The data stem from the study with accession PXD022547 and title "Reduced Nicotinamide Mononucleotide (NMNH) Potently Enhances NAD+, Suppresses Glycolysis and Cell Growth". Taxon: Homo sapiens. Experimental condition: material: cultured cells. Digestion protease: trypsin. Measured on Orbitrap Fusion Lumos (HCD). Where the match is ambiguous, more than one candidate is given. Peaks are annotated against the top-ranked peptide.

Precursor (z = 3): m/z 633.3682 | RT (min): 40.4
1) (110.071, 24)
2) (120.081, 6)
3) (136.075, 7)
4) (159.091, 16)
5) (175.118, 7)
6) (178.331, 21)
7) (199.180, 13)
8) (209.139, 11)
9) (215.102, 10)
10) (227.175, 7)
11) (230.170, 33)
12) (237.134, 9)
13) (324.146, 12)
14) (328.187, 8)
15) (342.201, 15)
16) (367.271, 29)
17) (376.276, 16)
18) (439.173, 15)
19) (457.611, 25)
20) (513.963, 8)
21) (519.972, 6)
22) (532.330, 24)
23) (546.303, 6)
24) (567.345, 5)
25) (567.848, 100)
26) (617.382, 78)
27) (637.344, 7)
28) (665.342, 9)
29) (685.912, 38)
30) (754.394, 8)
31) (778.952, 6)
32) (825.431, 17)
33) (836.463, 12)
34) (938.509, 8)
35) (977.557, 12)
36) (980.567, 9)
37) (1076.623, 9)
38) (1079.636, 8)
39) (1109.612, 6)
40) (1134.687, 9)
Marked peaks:
376.276 y1
367.271 y2++
532.330 y5++
1134.687 y6
567.848 y6++
617.382 y7++
685.912 y8++
778.952 y9++
836.463 y10++
227.175 b2
342.201 b3
665.342 b5
199.180 a2
637.344 a5
209.139 internal HV-CO
237.134 internal HV
324.146 internal WH
439.173 internal DWH
110.071 imm H
159.091 imm W
230.170 cleaved tag
Top hit: ILDWHVANTDK[TMT6plex]K[TMT6plex] (99%)
Matched intensity: 72%
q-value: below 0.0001
Protein match: Transaldolase (TALDO1, P37837)
Observed mass: 1897.083 Da
Order not shown by the fragments: N8-D10